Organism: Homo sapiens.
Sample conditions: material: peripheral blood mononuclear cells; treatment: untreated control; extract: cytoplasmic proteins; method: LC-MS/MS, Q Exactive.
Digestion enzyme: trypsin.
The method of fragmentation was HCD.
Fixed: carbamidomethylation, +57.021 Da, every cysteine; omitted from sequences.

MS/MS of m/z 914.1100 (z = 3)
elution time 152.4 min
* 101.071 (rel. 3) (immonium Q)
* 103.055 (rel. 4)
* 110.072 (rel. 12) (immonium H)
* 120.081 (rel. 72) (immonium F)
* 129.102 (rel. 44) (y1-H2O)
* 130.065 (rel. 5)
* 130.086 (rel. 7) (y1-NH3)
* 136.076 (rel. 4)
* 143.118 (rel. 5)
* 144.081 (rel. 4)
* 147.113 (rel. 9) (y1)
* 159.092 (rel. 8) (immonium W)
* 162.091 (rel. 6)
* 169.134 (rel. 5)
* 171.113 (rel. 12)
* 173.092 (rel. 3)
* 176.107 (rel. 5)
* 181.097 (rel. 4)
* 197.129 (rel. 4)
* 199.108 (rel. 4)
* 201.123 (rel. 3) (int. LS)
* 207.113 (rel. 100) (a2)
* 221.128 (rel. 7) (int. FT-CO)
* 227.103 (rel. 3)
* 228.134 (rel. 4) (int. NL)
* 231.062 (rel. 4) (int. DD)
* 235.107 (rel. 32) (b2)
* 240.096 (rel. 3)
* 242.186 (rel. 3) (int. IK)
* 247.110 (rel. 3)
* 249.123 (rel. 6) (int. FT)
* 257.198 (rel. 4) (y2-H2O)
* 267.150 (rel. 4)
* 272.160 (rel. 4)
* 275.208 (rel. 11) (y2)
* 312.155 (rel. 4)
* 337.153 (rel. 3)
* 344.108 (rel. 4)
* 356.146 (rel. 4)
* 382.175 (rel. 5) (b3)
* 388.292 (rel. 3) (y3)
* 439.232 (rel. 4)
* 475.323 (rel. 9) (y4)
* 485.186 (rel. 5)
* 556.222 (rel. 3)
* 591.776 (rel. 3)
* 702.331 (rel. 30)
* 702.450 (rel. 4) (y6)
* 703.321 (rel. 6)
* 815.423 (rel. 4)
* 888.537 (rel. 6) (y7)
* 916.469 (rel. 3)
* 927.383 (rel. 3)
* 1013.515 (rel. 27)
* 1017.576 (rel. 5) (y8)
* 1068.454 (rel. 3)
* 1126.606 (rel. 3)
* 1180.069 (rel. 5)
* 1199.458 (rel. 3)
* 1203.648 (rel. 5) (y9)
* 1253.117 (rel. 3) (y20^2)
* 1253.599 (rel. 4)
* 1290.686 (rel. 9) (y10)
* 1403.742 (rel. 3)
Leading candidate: SFFTDDDKQDHLSWEWNLSIKK selected as M+1
Confidence: good
Close rivals: SFFTDDDKQ[+0.9840]DHLSWEWNLSIKK (speculative)
Modified residues: none
Calculated mass: 2738.2976 Da
Share of listed intensity explained: 65%
Backbone bonds with an ion: 11 of 21
From protein: Rho GDP-dissociation inhibitor 2 (ARHGDIB, P52566)
Residues: 176-197
Taxon: Homo sapiens
Precursor neutral mass: 2739.308 Da (M+1 peak)
Order taken from the database: S1-F2, T4-L12, N17-L18